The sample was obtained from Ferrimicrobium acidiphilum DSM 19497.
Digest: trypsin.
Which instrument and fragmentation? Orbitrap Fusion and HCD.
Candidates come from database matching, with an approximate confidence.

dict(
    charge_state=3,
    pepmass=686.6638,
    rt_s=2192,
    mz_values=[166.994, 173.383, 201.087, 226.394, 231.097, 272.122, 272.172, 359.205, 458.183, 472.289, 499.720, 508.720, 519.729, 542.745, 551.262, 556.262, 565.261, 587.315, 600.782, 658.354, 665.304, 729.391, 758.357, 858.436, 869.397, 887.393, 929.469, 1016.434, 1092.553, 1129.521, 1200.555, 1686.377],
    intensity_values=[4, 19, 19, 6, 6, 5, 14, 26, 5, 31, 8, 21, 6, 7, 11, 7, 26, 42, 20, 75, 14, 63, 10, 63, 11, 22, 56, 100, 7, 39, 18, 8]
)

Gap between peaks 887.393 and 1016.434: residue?
The gap is 129.041, which matches glutamate (E), residue mass 129.043.

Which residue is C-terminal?
Arginine [R].

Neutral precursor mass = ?
2056.970 Da, calculated as (m/z − 1.00728) × 3.

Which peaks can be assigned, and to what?
272.172: y2 +PR, 359.205: y3 +S, 472.289: y4 +I, 587.315: y5 +D, 658.354: y6 +A, 729.391: y7 +A, 858.436: y8 +Q(deam), 929.469: y9 +A, 887.393: b8, 1016.434: b9 +E, 508.720: b9++, 1129.521: b10 +I, 565.261: b10++, 1200.555: b11 +A, 600.782: b11++, 665.304: b12++ +Q(deam), 499.720: b9-H2O++, 556.262: b10-H2O++, 201.087: internal AQ(deam)

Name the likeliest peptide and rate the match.
* GFDHTTVEEIAQ(deam)AADISPR [firm]

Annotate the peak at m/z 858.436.
At m/z 858.436: y8, corresponding to the last 8 residues (QAADISPR), charge 1+.